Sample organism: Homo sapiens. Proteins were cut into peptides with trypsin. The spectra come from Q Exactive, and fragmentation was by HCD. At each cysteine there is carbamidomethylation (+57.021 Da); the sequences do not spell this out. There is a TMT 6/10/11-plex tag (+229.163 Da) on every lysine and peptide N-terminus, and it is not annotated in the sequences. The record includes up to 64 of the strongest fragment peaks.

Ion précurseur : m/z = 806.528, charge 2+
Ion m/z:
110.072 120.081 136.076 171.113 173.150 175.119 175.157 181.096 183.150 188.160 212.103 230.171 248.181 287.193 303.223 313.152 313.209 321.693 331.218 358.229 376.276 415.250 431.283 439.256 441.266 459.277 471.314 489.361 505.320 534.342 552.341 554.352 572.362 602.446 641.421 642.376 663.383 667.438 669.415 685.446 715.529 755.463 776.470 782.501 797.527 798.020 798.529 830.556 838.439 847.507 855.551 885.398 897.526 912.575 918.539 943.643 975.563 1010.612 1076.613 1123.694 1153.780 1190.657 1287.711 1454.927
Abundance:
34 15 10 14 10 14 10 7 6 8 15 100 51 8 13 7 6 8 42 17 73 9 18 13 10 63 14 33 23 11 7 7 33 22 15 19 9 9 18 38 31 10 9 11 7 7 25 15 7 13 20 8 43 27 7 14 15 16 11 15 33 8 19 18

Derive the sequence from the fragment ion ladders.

Charge 2+ and m/z 806.528 put the neutral mass of the precursor at 1611.041 Da.

Series: y; read from: C-terminus; start: water plus a proton (19.018):
y1 376.276: +357.258 = K(+229.16)
y2 489.361: +113.085 = L/I
y3 602.446: +113.085 = L/I
y4 715.529: +113.083 = L/I
y5 830.556: +115.027 = D
y6 943.643: +113.087 = L/I
y8 1153.780: +210.137 = a gap, perhaps L/I + P
Intact peptide (MH+) less the final y ion: 458.27 = a gap, perhaps Q + T, after taking off the terminal +229.16

b-ion series, N-terminus onward, starting at 1.007 (a proton):
b1 331.218: +330.211 = T with the terminal +229.16
b2 459.277: +128.059 = Q
b4 669.415: +210.138 = a gap, perhaps L/I + P
b5 782.501: +113.086 = L/I
b6 897.526: +115.025 = D
b7 1010.612: +113.086 = L/I
b8 1123.694: +113.082 = L/I
Difference between MH+ less water and the last b ion: 470.34 = a gap, perhaps K(+229.16) + L/I

Putting the steps together: TQ<210.138>LDLLLK. This is not a full sequence. Each L may be isoleucine.

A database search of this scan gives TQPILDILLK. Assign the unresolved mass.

- PI: calculated 210.137, observed 210.138
The whole peptide comes to 1611.038 Da, against 1611.041 measured.

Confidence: 99%
Peak assignments: y1 at 376.28, y2 at 489.36, y3 at 602.45, y4 at 715.53, y5 at 830.56, y6 at 943.64, y8 at 1153.78, y9^2 at 641.42, b1 at 331.22, b2 at 459.28, b4 at 669.42, b5 at 782.50, b6 at 897.53, b7 at 1010.61, b8 at 1123.69, b2-H2O at 441.27, a1 at 303.22, a2 at 431.28, prec-H2O^2 at 797.53, prec-NH3^2 at 798.02, internal PILD at 439.26, internal PILDI at 552.34, intact tag at 230.17